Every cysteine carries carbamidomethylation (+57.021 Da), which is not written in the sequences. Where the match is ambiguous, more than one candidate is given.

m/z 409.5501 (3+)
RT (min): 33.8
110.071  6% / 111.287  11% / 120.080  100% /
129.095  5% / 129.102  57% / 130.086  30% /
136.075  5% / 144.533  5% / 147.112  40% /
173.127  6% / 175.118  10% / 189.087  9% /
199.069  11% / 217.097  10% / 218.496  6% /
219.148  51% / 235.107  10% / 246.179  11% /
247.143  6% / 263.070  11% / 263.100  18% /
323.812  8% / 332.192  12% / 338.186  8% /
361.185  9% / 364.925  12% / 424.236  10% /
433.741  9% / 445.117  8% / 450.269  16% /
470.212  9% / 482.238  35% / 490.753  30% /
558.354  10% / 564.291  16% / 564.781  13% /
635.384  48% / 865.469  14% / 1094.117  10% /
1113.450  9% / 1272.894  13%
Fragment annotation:
y1 +K: 147.11
y2 +V: 246.18
y4 +GF: 450.27
y6 +GK: 635.38
y8 +TE: 865.47
y9²⁺ +D: 490.75
y10²⁺ +F: 564.29
b2 +VF: 247.14
y1-H2O: 129.10
y1-NH3: 130.09
y8-H2O²⁺: 424.24
a2: 219.15
FD-CO internal: 235.11
FD internal: 263.10
F immonium: 120.08
What it could be:
  VFDTEGKGFVK, 0.99
Mods: none | Molecular formula: C57H87N13O17 | Theoretical neutral mass: 1225.6343 Da | Explained intensity: 64% | Backbone bonds with an ion: 7 of 10 | From protein: Myosin regulatory light chain 10 (MYL10, Q9BUA6) | Taxon: Homo sapiens | Order taken from the database: T4-E5, G6-K7, G8-F9

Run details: The origin of the sample is Homo sapiens. Digested with trypsin. Fragmentation technique: HCD.